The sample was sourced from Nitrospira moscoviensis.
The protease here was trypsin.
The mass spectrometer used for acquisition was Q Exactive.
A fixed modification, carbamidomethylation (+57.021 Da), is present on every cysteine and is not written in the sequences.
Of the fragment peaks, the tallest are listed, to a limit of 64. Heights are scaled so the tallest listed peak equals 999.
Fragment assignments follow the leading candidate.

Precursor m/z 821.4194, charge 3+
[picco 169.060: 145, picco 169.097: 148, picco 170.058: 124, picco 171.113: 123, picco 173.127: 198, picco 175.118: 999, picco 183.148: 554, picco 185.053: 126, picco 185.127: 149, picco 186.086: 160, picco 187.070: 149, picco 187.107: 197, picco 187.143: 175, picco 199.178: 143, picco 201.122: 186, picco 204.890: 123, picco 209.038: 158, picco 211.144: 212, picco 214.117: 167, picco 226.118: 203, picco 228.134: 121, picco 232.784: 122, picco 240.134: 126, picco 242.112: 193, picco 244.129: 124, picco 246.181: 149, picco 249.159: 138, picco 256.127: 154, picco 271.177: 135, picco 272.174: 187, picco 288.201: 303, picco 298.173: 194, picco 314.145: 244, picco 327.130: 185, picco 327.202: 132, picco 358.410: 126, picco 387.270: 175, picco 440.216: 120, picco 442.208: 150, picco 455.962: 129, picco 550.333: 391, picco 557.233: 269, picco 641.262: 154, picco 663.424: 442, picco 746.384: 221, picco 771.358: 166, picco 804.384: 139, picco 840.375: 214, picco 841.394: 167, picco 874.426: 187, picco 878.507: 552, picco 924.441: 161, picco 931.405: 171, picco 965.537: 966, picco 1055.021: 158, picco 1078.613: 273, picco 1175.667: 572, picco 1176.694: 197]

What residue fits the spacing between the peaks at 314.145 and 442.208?
Gap of 128.063 observed, consistent with residue mass 128.059 for glutamine (Q).

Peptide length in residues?
24 residues long.

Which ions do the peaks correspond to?
  171.113 int. IG
  173.127 int. IS-CO
  175.118 y1
  183.148 int. PL-CO
  186.086 b3
  201.122 int. IS
  211.144 int. PL
  242.112 int. SGP
  271.177 y2-NH3
  288.201 y2
  298.173 int. PLS
  314.145 b4
  387.270 y3
  442.208 b5
  550.333 y4
  557.233 b6
  663.424 y5
  746.384 y14++
  771.358 b8
  840.375 b9-H2O
  878.507 y7
  965.537 y8
  1078.613 y9
  1175.667 y10

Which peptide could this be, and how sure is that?
AGGQQDTISIGDSGPLSNTLYVLR
Confidence: 0.99

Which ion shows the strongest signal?
The annotation at m/z 175.118 is y1, which stands for the last residue (R), charge 1+.

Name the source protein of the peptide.
DUF4340 domain-containing protein (NITMOv2_1172, A0A0K2G9H5), residues 125 to 148.

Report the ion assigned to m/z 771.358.
The ion b8 gives the peak at m/z 771.358; it corresponds to the first 8 residues (AGGQQDTI), charge 1+.

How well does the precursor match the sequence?
Theoretical m/z 821.4222; mass error -3.5 ppm.